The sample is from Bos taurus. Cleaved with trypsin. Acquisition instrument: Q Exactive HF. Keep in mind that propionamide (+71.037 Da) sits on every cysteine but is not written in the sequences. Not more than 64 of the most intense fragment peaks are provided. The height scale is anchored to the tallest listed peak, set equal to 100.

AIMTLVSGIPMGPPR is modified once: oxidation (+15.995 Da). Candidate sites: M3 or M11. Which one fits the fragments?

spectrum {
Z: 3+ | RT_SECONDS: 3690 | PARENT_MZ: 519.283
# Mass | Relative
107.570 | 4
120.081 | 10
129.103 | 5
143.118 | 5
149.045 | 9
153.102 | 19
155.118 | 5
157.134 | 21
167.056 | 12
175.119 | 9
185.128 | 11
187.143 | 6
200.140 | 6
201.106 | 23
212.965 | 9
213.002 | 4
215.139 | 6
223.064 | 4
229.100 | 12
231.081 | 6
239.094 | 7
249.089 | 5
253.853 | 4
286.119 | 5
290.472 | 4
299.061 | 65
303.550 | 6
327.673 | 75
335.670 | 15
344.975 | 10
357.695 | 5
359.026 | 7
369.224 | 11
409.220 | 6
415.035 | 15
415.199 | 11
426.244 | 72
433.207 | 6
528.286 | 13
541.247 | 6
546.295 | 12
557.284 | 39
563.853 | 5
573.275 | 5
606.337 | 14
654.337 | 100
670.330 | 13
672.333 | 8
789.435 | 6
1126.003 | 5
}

Supporting ion data: y6^2 at 327.673, y5 at 557.284 and y6 at 654.337. Fit: M3, not M11. The modification lies on M3, hence AIM(ox)TLVSGIPMGPPR.

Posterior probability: 99%
Fragment annotation: 175.12 y1, 369.22 y3, 426.24 y4, 557.28 y5, 654.34 y6, 327.67 y6^2, 185.13 b2, 433.21 b4, 546.30 b5, 409.22 y4-NH3, 415.20 b4-H2O, 528.29 b5-H2O, 157.13 a2, 187.14 internal-TL-CO, 201.11 internal-PM-CO, 215.14 internal-TL, 229.10 internal-PM, 231.08 internal-M(ox)T-H2O, 249.09 internal-M(ox)T